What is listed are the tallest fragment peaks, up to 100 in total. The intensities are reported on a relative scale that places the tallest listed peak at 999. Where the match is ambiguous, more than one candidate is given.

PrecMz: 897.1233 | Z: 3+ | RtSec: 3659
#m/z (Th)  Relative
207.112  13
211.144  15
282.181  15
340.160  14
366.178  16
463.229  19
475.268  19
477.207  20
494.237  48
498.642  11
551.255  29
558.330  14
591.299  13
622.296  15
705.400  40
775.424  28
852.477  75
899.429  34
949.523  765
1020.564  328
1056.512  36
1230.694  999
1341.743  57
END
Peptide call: SFANTGLM[Oxidation]AGPGPNQPLAPFFAALQR, probability 60%
Identified fragments:
* 207.11 = a2
* 211.14 = internal-PL
* 282.18 = internal-PLA
* 340.16 = internal-PNQ
* 366.18 = internal-FFA
* 463.23 = internal-APFF
* 475.27 = y8 2+
* 494.24 = internal-PGPNQ
* 558.33 = y5
* 705.40 = y6
* 852.48 = y7
* 949.52 = y8
* 1020.56 = y9
* 1056.51 = b12-CH4SO
* 1230.69 = y11
* 1341.74 = y12-NH3

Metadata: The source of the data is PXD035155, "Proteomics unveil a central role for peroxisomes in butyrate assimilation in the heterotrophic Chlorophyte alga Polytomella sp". The origin of the sample is Polytomella sp. SAG 198.80. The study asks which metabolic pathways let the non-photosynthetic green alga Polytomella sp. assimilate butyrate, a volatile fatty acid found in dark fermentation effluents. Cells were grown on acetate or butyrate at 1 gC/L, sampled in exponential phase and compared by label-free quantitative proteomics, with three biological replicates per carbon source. The sample: strain: SAG 198.80; material: cells; medium: HBP medium with butyrate (1 gC/L); time: exponential growth phase. Enzyme: trypsin. The instrument in this experiment was Q Exactive HF.